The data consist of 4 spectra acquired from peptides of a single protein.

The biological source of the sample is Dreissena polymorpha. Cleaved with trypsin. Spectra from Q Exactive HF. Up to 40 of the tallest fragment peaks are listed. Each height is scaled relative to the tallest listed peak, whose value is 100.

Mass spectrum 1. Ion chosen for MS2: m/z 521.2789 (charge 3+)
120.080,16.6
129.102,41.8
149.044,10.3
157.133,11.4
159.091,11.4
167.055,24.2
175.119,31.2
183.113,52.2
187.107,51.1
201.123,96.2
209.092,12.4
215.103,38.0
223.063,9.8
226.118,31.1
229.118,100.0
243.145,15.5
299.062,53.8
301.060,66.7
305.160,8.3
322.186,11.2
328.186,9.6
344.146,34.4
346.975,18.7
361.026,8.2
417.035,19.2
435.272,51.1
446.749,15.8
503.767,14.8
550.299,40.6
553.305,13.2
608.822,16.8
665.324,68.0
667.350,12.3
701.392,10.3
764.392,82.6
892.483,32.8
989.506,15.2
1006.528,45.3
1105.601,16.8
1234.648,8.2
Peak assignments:
120.080  F immonium
175.119  y1
187.107  internal DV-CO
201.123  a2
215.103  internal DV
229.118  b2
243.145  internal NK
305.160  y2-NH3
322.186  y2
328.186  b3
344.146  internal DVE
435.272  y3
446.749  y7^2
503.767  y8^2
550.299  y4
553.305  y9^2
608.822  y10-H2O^2
665.324  y5
667.350  y11^2
764.392  y6
892.483  y7
989.506  y8-NH3
1006.528  y8
1105.601  y9
1234.648  y10
Candidate sequences:
#1 LDVEVNKVDDLFR | 99%

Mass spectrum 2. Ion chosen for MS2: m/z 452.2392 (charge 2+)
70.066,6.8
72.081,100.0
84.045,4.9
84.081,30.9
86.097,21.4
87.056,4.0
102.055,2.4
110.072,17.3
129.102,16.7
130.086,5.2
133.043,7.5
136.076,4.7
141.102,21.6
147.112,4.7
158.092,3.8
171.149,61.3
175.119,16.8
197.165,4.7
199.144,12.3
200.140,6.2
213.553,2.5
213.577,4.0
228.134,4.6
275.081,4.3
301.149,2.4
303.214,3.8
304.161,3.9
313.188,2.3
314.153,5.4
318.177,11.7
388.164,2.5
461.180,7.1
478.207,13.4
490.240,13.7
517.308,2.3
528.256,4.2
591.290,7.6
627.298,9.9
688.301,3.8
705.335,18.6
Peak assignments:
72.081  V immonium
84.081  K-NH3 immonium
86.097  L/I immonium
87.056  N immonium
129.102  y1-H2O
130.086  y1-NH3
133.043  C(cam) immonium
147.112  y1
171.149  a2
199.144  b2
200.140  internal NL-CO
228.134  internal NL
275.081  internal C[Carbamidomethyl]N
301.149  y3-NH3
313.188  b3
318.177  y3
388.164  internal NLC[Carbamidomethyl]
461.180  y4-NH3
478.207  y4
591.290  y5
688.301  y6-NH3
705.335  y6
Candidate sequences:
#1 VVNLC[Carbamidomethyl]NGK | 99%

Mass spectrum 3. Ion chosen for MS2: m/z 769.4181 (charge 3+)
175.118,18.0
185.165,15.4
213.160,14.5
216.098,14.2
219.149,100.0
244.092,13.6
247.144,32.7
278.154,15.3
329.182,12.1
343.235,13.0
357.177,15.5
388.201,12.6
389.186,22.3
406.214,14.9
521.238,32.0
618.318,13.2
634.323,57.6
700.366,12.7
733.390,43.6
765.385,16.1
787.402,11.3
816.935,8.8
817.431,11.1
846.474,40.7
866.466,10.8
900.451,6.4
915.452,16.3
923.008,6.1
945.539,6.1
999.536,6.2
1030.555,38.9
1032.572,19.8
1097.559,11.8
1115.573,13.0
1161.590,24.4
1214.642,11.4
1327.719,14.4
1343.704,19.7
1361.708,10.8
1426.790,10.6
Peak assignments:
185.165  internal LV-CO
213.160  internal LV
216.098  internal SQ
219.149  a2
244.092  internal DQ
247.144  b2
278.154  y2
329.182  internal SQL
357.177  internal LDQ
388.201  y3-H2O
389.186  y3-NH3
406.214  y3
521.238  y4
634.323  y5
733.390  y6
816.935  y14^2
817.431  y14^2+i
846.474  y7
866.466  y15^2
923.008  y16^2
945.539  y8
1030.555  y18^2
1032.572  y9
1161.590  b10
1343.704  b12-H2O
1361.708  b12
Candidate sequences:
#1 FVSQLVSRDELSVLVLDQMK | 99%

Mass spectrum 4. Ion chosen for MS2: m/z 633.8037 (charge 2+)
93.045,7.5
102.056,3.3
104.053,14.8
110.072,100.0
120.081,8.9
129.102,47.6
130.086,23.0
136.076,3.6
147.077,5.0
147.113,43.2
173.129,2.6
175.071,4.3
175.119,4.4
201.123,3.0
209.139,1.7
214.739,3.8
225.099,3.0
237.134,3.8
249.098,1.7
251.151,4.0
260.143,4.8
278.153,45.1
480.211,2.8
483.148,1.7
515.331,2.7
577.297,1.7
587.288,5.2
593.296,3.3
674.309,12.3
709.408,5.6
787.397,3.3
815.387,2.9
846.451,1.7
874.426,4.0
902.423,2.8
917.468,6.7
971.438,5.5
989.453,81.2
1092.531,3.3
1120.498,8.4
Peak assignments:
104.053  M immonium
129.102  y1-H2O
130.086  y1-NH3
147.077  a2
147.113  y1
173.129  internal SI-CO
175.071  b2
201.123  internal SI
260.143  y2-H2O
278.153  y2
480.211  y4
593.296  y5
674.309  b6
787.397  b7
874.426  b8
971.438  b9-H2O
989.453  b9
1092.531  y9
1120.498  b10
Candidate sequences:
#1 SSIDRDISDMK | 99%

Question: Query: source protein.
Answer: SUEL-type lectin domain-containing protein (DPMN_096339, A0A9D4L9P8).

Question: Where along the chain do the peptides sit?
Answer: SSIDRDISDMK (40-50), FVSQLVSRDELSVLVLDQMK (201-220), LDVEVNKVDDLFR (247-259), VVNLCNGK (332-339).

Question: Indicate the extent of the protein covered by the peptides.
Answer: The peptides include 52 of the 369 residues of the protein (14%).